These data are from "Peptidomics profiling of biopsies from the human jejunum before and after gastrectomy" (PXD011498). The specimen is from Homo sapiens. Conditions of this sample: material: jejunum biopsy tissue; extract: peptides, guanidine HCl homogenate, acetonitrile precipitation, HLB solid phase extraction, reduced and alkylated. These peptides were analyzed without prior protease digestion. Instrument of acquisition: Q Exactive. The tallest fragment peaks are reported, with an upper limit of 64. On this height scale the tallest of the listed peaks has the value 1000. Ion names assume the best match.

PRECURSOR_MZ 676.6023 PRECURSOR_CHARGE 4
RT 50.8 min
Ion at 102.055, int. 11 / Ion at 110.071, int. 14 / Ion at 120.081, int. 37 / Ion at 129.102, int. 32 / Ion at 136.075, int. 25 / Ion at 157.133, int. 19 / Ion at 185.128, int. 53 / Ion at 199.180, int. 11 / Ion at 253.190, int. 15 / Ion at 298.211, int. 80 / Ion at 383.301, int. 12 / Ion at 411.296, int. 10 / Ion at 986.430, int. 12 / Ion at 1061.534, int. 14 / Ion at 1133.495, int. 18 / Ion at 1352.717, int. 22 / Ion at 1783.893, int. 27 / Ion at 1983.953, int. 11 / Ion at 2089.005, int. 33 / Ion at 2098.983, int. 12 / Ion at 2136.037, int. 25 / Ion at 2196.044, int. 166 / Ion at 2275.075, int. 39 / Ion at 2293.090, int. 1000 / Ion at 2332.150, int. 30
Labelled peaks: 1061.534 = y8 | 1783.893 = y15 | 1983.953 = y17 | 2098.983 = y18 | 2196.044 = y19 | 2293.090 = y20 | 185.128 = b2 | 298.211 = b3 | 411.296 = b4 | 2275.075 = y20-H2O | 157.133 = a2 | 383.301 = a4 | 102.055 = Imm-E | 110.071 = Imm-H | 120.081 = Imm-F
Candidate sequences:
1) LALLPPDAEGPHGQFVSEKRVEQW - strong
Calculated mass: 2702.3816 Da; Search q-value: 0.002; Source protein: Carbonyl reductase [NADPH] 1 (CBR1, P16152); Species: Homo sapiens; Measured neutral mass: 2702.380 Da; Order taken from the database: L1-A2, A8-E9, G10-V16, S17-W24